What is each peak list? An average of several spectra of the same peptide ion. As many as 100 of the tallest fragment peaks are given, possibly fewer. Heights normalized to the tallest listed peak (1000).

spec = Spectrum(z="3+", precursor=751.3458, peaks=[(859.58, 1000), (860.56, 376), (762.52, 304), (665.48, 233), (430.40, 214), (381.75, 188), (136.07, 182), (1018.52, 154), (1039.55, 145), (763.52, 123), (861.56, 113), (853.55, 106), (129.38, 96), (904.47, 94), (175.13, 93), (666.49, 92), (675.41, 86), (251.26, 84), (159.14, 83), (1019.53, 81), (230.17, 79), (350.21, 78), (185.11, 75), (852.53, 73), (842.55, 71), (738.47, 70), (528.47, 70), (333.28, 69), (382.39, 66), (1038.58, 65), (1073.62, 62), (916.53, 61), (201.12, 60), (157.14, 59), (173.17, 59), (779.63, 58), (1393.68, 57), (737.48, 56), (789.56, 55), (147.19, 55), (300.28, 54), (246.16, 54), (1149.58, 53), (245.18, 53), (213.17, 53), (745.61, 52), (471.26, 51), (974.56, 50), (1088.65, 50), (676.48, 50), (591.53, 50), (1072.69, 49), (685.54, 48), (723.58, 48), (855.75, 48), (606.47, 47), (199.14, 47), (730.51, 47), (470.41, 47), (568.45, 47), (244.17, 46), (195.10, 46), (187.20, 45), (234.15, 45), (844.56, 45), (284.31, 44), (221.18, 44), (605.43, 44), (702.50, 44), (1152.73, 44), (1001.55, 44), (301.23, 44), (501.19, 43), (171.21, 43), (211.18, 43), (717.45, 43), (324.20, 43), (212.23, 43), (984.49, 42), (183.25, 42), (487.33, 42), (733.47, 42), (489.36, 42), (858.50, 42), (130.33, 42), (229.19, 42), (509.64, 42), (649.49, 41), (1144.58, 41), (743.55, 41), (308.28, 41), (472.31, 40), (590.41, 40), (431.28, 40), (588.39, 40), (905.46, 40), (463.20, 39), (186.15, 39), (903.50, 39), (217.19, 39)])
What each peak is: 175.13 = y1 +R, 568.45 = y4 +FFV, 665.48 = y5 +P, 762.52 = y6 +P, 381.75 = y6 2+, 859.58 = y7 +P, 430.40 = y7 2+, 974.56 = y8 +D, 251.26 = b2 +LH, 308.28 = b3 +G, 471.26 = b4 +Y, 528.47 = b5 +G, 675.41 = b6 +F, 904.47 = b8 +ND, 1018.52 = b9 +N, 1149.58 = b10 +M, 1393.68 = b12 +ED, 916.53 = b16 2+, 1039.55 = b18 2+ +FV, 157.14 = y1-H2O, 842.55 = y7-NH3, 136.07 = Imm-Y, 666.49 = y5 13C, 676.48 = b6 13C, 763.52 = y6 13C, 860.56 = y7 13C, 905.46 = b8 13C, 1019.53 = b9 13C
Match: LHGYGFNDNMEDPPPFFVR (prob. 99%)
Elemental formula: C104H142N26O29S
Stretches of unproven order: L1-H2, N7-D8, F17-V18

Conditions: Organism(s): Zea mays. The fragments were produced by HCD. Expect fragment mass errors of up to 0.5 m/z.